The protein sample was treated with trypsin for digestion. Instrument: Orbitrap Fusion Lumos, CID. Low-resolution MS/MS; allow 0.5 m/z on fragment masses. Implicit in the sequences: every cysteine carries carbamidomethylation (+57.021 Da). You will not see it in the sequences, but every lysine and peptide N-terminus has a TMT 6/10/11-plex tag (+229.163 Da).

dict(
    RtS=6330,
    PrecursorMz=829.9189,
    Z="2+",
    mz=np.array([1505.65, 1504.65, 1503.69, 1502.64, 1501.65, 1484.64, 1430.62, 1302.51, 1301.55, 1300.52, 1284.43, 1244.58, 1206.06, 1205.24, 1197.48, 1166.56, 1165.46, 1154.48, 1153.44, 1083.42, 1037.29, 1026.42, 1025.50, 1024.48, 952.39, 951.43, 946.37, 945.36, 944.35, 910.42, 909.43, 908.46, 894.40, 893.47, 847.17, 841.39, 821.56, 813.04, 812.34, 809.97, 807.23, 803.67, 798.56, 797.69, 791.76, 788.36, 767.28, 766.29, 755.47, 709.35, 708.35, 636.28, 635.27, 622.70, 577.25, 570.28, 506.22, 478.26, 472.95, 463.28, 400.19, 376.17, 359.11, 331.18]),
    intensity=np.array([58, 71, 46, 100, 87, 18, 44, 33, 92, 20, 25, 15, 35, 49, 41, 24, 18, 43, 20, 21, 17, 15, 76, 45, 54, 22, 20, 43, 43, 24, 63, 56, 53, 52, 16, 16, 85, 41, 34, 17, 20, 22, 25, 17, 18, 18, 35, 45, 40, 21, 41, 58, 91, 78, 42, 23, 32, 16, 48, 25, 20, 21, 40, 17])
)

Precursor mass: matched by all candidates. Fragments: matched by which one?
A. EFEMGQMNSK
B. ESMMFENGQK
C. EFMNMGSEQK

EFEMGQMNSK, option A. How many b and y ions match? 13 for A, 6 for B and 8 for C.

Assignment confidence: 0.99
Labelled peaks:
| m/z | ion |
|---|---|
| 635.27 | b3 |
| 893.47 | y6 |
| 766.29 | b4 |
| 1024.48 | y7 |
| 577.25 | y3 or y8++ |
| 708.35 | y4 |
| 359.11 | b1 |
| 506.22 | b2 |
| 463.28 | y2 |
| 951.43 | b6 |
| 709.35 | y4 isotope |
| 376.17 | y1 |
| 1300.52 | y9 |
| 1153.44 | y8 |
| 331.18 | a1 |
| 478.26 | a2 |